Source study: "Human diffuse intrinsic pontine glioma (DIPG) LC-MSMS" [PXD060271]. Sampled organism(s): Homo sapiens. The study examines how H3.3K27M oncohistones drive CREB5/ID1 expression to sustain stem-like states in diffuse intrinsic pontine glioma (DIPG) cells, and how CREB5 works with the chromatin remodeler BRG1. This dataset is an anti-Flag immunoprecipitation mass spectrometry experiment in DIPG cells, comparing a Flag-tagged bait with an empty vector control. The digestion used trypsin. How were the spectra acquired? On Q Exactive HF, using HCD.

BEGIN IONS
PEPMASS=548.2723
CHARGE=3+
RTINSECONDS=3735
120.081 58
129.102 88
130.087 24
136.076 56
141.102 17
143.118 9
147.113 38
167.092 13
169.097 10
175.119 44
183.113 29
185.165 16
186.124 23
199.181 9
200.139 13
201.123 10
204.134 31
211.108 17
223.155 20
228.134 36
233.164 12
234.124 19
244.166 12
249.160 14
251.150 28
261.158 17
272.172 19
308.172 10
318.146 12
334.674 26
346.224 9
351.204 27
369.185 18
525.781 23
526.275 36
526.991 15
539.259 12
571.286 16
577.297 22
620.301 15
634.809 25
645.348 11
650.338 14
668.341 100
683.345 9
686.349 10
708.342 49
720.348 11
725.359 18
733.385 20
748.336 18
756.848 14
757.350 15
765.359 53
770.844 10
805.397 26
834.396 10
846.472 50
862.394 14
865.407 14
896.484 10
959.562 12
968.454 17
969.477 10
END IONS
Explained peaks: 147.113 -> y1 +K, 204.134 -> y2 +G, 351.204 -> y3 +F, 571.286 -> y5 +GY, 668.341 -> y6 +P, 334.674 -> y6 2+, 805.397 -> y7 +H, 968.454 -> y8 +Y, 577.297 -> y9 2+ +K(+57.02), 634.809 -> y10 2+ +D, 708.342 -> y11 2+ +F, 765.359 -> y12 2+ +N, 228.134 -> b2 +IN, 720.348 -> b11 2+, 129.102 -> y1-H2O, 130.087 -> y1-NH3, 186.124 -> y2-H2O, 756.848 -> y12-NH3 2+, 211.108 -> b2-NH3, 200.139 -> a2, 318.146 -> int. PGY, 120.081 -> imm. F, 136.076 -> imm. Y, 757.350 -> y12-NH3 2+ iso1
Peptide call: INFDK(+57.02)YHPGYFGK 75%; else INFD(+57.02)KYHPGYFGK 10%
Precursor neutral mass: 1641.795 Da